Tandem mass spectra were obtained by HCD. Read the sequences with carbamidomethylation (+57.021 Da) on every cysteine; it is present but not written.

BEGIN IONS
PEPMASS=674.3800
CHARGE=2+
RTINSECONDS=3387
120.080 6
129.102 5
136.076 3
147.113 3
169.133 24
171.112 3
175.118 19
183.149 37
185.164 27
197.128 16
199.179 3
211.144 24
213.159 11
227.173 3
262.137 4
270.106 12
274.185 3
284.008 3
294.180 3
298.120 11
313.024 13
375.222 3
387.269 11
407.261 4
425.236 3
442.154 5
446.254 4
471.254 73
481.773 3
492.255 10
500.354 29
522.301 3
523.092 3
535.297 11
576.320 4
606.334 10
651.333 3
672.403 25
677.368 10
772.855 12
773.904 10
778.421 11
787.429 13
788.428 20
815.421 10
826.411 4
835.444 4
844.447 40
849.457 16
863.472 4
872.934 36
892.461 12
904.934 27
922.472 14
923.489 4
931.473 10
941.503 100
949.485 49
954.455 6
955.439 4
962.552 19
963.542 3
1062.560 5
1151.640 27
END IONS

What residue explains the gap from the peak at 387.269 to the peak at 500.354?
That is a gap of 113.085, so it matches leucine or isoleucine (L/I) (residue mass 113.084).

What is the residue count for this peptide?
The peptide is 13 residues long.

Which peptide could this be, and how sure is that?
PVPLPGDGDLLVR [0.90]

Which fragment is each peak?
  169.13 a2
  175.12 y1
  183.15 internal PL-CO
  185.16 internal LV-CO
  197.13 b2
  199.18 internal LL-CO
  211.14 internal PL
  213.16 internal LV
  227.17 internal LL
  270.11 internal PGD
  274.19 y2
  294.18 b3
  387.27 y3
  407.26 b4
  442.15 internal PGDGD
  471.25 y9++
  500.35 y4
  576.32 y11++
  672.40 y6
  787.43 y7
  844.45 y8
  923.49 y9-H2O
  941.50 y9
  1151.64 y11

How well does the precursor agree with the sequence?
By calculation the m/z is 674.3852, which means an error of -7.7 ppm.

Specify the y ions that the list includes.
y1, y2, y3, y4, y6, y7, y8, y9 and y11.

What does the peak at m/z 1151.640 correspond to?
The peak at m/z 1151.640 comes from y11, that is, the last 11 residues (PLPGDGDLLVR), charge 1+.